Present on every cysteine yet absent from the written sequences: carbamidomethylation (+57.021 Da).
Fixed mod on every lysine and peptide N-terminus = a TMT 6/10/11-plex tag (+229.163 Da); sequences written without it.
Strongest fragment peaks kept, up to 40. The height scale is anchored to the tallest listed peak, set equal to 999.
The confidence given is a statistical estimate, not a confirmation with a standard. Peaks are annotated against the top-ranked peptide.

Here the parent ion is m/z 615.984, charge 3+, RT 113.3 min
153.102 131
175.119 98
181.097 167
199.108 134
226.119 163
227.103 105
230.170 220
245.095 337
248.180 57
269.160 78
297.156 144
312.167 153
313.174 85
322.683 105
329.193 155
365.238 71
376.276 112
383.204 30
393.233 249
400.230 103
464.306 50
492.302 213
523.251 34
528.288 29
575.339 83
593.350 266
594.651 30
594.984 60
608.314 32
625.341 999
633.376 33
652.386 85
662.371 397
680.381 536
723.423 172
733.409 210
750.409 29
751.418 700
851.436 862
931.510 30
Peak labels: 175.12 -> y1, 329.19 -> y3, 400.23 -> y4, 528.29 -> y5, 625.34 -> y6, 313.17 -> y6^2, 851.44 -> y8, 393.23 -> b1, 492.30 -> b2, 593.35 -> b3, 680.38 -> b4, 751.42 -> b5, 312.17 -> y3-NH3, 383.20 -> y4-NH3, 608.31 -> y6-NH3, 575.34 -> b3-H2O, 662.37 -> b4-H2O, 733.41 -> b5-H2O, 931.51 -> b7-CH4SO, 365.24 -> a1, 464.31 -> a2, 652.39 -> a4, 723.42 -> a5, 594.65 -> parent-CH4SO^3, 199.11 -> internal-PE-CO, 226.12 -> internal-PQ, 227.10 -> internal-PE, 245.10 -> internal-PM[Oxidation], 297.16 -> internal-PQA, 523.25 -> internal-PEPQA, 230.17 -> tag ion, 594.98 -> parent-CH4SO^3 13C
Plausible peptides:
1. YVTSAPM[Oxidation]PEPQAPGR | confident
Elemental formula: C78[13C]4H129N20[15N]O25S
Calculated mass: 1844.9294 Da
Share of listed intensity explained: 91%

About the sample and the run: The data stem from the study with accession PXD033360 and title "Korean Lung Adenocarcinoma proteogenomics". Organism: Homo sapiens. Conditions of this sample: material: lung tissue; clinical group: never-smoker lung adenocarcinoma without EGFR or ALK alteration; extract: tryptic peptides, high-pH reversed-phase fraction, global proteome; fraction: 10. The proteins were cleaved with trypsin. The fragmentation method was HCD, and the measurements were made on Q Exactive.